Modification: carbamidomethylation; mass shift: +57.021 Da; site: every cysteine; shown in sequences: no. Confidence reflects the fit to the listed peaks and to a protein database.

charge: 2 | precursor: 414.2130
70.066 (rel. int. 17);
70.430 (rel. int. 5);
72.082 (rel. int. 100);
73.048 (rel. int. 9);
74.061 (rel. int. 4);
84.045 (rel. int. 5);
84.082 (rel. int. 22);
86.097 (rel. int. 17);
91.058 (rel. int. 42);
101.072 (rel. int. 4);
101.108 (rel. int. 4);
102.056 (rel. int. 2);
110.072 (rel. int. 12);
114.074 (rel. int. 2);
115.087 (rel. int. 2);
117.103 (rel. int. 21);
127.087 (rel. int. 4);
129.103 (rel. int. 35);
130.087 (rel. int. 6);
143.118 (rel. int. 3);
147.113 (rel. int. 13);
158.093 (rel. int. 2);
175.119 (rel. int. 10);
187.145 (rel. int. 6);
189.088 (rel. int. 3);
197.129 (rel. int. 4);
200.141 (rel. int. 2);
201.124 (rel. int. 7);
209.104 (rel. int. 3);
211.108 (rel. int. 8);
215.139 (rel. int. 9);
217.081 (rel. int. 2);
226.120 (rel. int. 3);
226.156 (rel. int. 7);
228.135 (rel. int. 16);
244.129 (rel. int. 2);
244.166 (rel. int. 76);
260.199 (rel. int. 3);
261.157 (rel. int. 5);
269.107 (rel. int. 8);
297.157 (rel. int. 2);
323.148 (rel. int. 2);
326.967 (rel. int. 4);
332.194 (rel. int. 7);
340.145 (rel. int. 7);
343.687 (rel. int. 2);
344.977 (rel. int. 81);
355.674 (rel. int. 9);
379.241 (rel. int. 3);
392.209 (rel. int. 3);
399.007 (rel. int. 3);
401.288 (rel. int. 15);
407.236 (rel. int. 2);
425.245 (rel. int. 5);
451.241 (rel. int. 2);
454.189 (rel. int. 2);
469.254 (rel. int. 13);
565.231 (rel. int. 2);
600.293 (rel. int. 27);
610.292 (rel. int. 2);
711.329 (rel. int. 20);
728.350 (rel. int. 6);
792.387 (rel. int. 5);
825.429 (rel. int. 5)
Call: VQMHANK
Conf.: very high
Chemical formula: C34H58N12O10S | Theoretical neutral mass: 826.4120 Da | Error: -0.6 ppm | Matched intensity: 43% | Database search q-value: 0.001 | Neutral mass: 826.411 Da
Fragment annotation: 72.082 = immonium V | 129.103 = y1-H2O | 600.293 = y5 | 84.082 = immonium K-NH3 | 711.329 = y6-NH3 | 228.135 = b2 | 469.254 = y4 | 147.113 = y1 | 110.072 = immonium H | 211.108 = b2-NH3 | 340.145 = internal MHA | 332.194 = y3 | 130.087 = y1-NH3 | 728.350 = y6 | 84.045 = immonium Q-NH3 | 261.157 = y2 | 101.108 = immonium K | 101.072 = immonium Q | 200.141 = a2 | 451.241 = y4-H2O | 454.189 = internal MHAN | 323.148 = internal HAN | 244.129 = y2-NH3

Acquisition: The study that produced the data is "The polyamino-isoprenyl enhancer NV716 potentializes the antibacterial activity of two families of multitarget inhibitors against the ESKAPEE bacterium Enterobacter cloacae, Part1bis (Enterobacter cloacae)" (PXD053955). This one is from Enterobacter cloacae. Conditions of this sample: strain: ATCC 23355; material: cell lysate; extract: streptavidin enrichment of click-labelled proteins. enzyme=trypsin. Data acquired on Q Exactive Plus. These are deconvoluted peaks, so an ion of higher charge, the precursor included, can appear at its 1+ m/z.